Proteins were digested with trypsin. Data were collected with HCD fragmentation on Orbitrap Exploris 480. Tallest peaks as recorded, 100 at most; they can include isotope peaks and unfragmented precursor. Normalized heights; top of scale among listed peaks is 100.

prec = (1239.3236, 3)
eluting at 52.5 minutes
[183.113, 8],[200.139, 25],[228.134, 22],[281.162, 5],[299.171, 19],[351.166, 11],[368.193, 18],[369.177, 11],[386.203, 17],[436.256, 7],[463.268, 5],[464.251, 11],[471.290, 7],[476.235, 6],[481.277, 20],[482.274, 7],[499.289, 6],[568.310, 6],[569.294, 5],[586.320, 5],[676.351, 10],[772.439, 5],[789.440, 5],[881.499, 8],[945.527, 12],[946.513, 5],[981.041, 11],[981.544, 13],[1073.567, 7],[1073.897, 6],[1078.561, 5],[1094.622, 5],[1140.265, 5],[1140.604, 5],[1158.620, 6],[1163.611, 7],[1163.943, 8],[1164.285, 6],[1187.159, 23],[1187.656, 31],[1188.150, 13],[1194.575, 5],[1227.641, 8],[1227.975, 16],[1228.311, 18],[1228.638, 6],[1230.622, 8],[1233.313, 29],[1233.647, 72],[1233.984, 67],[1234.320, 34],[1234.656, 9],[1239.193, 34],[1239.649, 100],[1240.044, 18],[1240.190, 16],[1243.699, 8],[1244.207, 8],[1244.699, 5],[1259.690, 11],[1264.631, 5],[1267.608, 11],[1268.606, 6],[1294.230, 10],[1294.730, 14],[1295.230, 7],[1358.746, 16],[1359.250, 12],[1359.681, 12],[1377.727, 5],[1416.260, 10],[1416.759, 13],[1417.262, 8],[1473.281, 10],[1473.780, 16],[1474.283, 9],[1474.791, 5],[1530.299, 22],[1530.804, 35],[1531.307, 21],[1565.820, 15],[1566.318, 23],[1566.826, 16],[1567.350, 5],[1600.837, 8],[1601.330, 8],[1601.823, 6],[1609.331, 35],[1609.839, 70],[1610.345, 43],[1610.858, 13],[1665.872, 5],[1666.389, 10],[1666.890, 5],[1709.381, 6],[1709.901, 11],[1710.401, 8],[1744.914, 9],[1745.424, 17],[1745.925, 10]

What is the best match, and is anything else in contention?
QVASISANNDETIGELIAQAFGKVGKEGVITVEEAK 0.99

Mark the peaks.
y4 = 476.235, y6 = 676.351, y7 = 789.440, y9 = 945.527, y12 = 1259.690, y13 = 1358.746, y15²⁺ = 772.439, y17²⁺ = 881.499, y19²⁺ = 981.041, y23²⁺ = 1187.159, y24²⁺ = 1243.699, y25²⁺ = 1294.230, y27²⁺ = 1416.260, y28²⁺ = 1473.281, y29²⁺ = 1530.299, y30²⁺ = 1565.820, y31²⁺ = 1609.331, y32²⁺ = 1665.872, y33²⁺ = 1709.381, y34²⁺ = 1744.914, y34³⁺ = 1163.611, b2 = 228.134, b3 = 299.171, b4 = 386.203, b5 = 499.289, b6 = 586.320, y31-NH3²⁺ = 1600.837, b3-H2O = 281.162, b4-H2O = 368.193, b4-NH3 = 369.177, b5-H2O = 481.277, b6-H2O = 568.310, b6-NH3 = 569.294, a2 = 200.139, a5 = 471.290, p-H2O³⁺ = 1233.313, y19²⁺+i = 981.544, y34³⁺+i = 1163.943, y34³⁺+2i = 1164.285, y23²⁺+i = 1187.656, y23²⁺+2i = 1188.150, p-H2O³⁺+i = 1233.647, p-H2O³⁺+2i = 1233.984, p-H2O³⁺+3i = 1234.320, y24²⁺+i = 1244.207, y24²⁺+2i = 1244.699, y25²⁺+i = 1294.730, y25²⁺+2i = 1295.230, y27²⁺+i = 1416.759, y27²⁺+2i = 1417.262, y28²⁺+i = 1473.780, y28²⁺+2i = 1474.283, y28²⁺+3i = 1474.791, y29²⁺+i = 1530.804, y29²⁺+2i = 1531.307, y30²⁺+i = 1566.318, y30²⁺+2i = 1566.826, y31-NH3²⁺+i = 1601.330, y31-NH3²⁺+2i = 1601.823, y31²⁺+i = 1609.839, y31²⁺+2i = 1610.345, y31²⁺+3i = 1610.858, y34²⁺+i = 1745.424, y34²⁺+2i = 1745.925